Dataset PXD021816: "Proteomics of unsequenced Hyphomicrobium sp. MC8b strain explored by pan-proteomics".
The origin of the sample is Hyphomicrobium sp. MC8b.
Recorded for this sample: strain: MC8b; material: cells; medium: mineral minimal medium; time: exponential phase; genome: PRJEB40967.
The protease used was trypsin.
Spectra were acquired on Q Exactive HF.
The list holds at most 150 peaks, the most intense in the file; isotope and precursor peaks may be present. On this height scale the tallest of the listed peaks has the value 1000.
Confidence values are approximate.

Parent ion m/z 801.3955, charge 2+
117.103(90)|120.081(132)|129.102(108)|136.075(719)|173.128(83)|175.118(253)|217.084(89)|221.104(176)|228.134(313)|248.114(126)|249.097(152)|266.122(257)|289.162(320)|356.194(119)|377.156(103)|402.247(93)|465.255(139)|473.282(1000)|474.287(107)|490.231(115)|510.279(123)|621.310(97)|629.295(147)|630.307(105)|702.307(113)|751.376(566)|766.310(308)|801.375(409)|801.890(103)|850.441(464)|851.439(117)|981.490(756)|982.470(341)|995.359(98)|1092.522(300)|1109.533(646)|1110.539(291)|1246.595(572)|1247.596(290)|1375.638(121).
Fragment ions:
175.12,y1
289.16,y3
402.25,y4
473.28,y5
751.38,y7
850.44,y8
981.49,y9
1109.53,y10
1246.60,y11
228.13,b2
356.19,b3
621.31,b5
1092.52,y10-17
266.12,QH internal
136.08,immonium Y
474.29,y5 isotope
851.44,y8 isotope
1110.54,y10 isotope
1247.60,y11 isotope
Peptide: VQQHQMVYDALGGR
Assignment confidence: 0.99
Formula: C68H108N22O21S; Mass error: -1.0 ppm; Explained intensity: 70%; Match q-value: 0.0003; Neutral mass: 1600.776 Da